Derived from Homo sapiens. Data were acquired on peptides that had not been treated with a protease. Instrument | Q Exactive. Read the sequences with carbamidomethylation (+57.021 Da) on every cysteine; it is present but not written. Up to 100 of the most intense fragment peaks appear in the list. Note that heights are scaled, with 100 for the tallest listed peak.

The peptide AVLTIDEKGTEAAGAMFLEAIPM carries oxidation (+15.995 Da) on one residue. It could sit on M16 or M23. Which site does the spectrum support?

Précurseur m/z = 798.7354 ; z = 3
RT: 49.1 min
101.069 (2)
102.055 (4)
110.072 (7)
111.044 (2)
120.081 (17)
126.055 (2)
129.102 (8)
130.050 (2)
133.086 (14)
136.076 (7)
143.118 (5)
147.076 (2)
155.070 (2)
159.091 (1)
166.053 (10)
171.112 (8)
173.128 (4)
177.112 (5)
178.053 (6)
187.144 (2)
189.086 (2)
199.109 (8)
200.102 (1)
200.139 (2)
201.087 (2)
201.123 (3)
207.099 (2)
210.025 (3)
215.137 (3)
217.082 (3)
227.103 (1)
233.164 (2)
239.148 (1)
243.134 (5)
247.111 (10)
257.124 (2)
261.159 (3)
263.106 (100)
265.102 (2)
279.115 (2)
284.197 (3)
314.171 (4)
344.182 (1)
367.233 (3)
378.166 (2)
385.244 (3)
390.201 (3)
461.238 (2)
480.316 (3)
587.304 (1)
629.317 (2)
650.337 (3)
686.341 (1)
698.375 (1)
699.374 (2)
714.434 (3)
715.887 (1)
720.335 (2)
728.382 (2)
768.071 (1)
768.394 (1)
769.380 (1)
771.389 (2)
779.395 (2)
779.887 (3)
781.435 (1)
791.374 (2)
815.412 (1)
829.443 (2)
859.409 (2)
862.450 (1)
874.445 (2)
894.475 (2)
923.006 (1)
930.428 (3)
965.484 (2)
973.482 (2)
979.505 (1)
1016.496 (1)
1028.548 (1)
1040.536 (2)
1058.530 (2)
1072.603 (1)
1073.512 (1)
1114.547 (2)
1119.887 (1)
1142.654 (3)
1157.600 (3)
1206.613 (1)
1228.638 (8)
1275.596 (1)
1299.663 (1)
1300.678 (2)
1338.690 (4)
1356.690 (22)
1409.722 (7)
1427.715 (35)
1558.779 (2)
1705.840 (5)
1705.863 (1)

y1 at 166.053, y2 at 263.106 and b17 at 1705.840 can be matched with the modification on M23, but not with it on M16. The modification is assigned to M23: AVLTIDEKGTEAAGAMFLEAIPM[Oxidation].

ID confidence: 0.99
Marked peaks: imm E 102.055; imm F 120.081; a2 143.118; y1 166.053; b2 171.112; int(LT-CO) 187.144; y2-CH4SO 199.109; int(AAG) 200.102; int(EA) 201.087; int(LT) 215.137; int(FL-CO) 233.164; int(LE) 243.134; int(FL) 261.159; y2 263.106; int(MF) 279.115; b3 284.197; int(LEA) 314.171; b4-H2O 367.233; b4 385.244; int(FLE) 390.201; int(FLEA) 461.238; b5-H2O 480.316; b13 2+ 650.337; b16-NH3 2+ 771.389; b16 2+ 779.887; b19-H2O 2+ 965.484; b10 1028.548; b11 1157.600; b12 1228.638; b13 1299.663; b14-H2O 1338.690; b14 1356.690; b15-H2O 1409.722; b15 1427.715; b16 1558.779; b17 1705.840